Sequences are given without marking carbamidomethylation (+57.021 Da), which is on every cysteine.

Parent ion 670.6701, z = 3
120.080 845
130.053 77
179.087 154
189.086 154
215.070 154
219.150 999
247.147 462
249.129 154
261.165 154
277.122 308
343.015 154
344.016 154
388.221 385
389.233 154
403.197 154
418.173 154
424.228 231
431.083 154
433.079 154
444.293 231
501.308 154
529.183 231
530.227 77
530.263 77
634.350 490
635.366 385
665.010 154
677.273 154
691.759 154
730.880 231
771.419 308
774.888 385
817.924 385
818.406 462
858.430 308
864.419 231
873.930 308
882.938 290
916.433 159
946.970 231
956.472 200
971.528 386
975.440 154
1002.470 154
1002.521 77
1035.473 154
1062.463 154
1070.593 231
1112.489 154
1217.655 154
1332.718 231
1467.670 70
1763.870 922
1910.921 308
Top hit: VFESSQDFVLSHPLYNK, 99%
Precursor error: -0.5 ppm; Explained intensity: 47%; Observed mass: 2008.988 Da; Order not shown by the fragments: L10-S11, P13-K17
Labelled peaks:
120.080 845 Imm-F
130.053 77 unassigned
179.087 154 unassigned
189.086 154 unassigned
215.070 154 unassigned
219.150 999 a2+
247.147 462 b2+
249.129 154 unassigned
261.165 154 unassigned
277.122 308 unassigned
343.015 154 unassigned
344.016 154 unassigned
388.221 385 unassigned
389.233 154 unassigned
403.197 154 unassigned
418.173 154 unassigned
424.228 231 unassigned
431.083 154 unassigned
433.079 154 unassigned
444.293 231 unassigned
501.308 154 unassigned
529.183 231 unassigned
530.227 77 unassigned
530.263 77 unassigned
634.350 490 y5+
635.366 385 unassigned
665.010 154 unassigned
677.273 154 unassigned
691.759 154 unassigned
730.880 231 y12++
771.419 308 y6+
774.888 385 unassigned
817.924 385 y14++
818.406 462 unassigned
858.430 308 unassigned
864.419 231 unassigned
873.930 308 y15-NH3++
882.938 290 unassigned
916.433 159 unassigned
946.970 231 y16-H2O++
956.472 200 unassigned
971.528 386 y8+
975.440 154 unassigned
1002.470 154 unassigned
1002.521 77 unassigned
1035.473 154 unassigned
1062.463 154 unassigned
1070.593 231 y9+
1112.489 154 unassigned
1217.655 154 y10+
1332.718 231 y11+
1467.670 70 unassigned
1763.870 922 y15+
1910.921 308 y16+

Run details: Sample conditions: organism: Schwanniomyces etchellsii; strain: CECT 11406; material: yeast cells. The sample was digested using trypsin. Instrument for these spectra: TripleTOF 6600+.